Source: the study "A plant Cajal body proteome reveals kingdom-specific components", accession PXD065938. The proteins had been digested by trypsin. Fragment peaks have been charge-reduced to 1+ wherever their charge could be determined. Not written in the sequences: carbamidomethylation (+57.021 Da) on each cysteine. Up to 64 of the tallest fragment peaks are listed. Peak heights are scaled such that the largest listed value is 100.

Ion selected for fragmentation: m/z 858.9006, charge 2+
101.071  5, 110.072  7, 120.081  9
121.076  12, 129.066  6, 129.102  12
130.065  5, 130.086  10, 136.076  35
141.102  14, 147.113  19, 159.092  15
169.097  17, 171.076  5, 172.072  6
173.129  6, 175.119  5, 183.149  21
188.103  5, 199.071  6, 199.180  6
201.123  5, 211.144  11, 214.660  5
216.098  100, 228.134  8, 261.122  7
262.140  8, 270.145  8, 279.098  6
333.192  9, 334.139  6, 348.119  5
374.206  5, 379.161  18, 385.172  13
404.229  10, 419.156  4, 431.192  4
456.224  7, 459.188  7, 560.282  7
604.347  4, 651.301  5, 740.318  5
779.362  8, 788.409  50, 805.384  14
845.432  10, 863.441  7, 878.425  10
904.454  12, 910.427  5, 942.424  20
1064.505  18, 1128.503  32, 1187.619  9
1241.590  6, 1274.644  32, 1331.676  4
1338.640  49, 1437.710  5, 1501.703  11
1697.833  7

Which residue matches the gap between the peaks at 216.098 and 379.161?
That is a gap of 163.063, so it matches tyrosine (Y) (residue mass 163.063).

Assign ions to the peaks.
{"imm Q": 101.071, "y1-H2O": 129.102, "y1-NH3": 130.086, "imm Y": 136.076, "y1": 147.113, "imm W": 159.092, "internal PI-CO": 183.149, "a2": 188.103, "b2-NH3": 199.071, "internal PI": 211.144, "b2": 216.098, "internal YP": 261.122, "y2": 262.140, "internal YPI": 374.206, "b3": 379.161, "b4-NH3": 459.188, "y5": 651.301, "y6": 779.362, "y7-CH4SO": 878.425, "y7": 942.424, "y8-CH4SO": 1064.505, "y8": 1128.503, "y9": 1241.590, "y10-CH4SO": 1274.644, "y10": 1338.640, "y11-CH4SO": 1437.710, "y11": 1501.703}

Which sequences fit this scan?
TNYPIWYQM(ox)IEDK 99%

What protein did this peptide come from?
Flavin mononucleotide hydrolase 1, chloroplatic-like (LOC107775367, A0AC58S9J7, Nicotiana tabacum), residues 185 to 197; number of other genes with the same peptide: 1.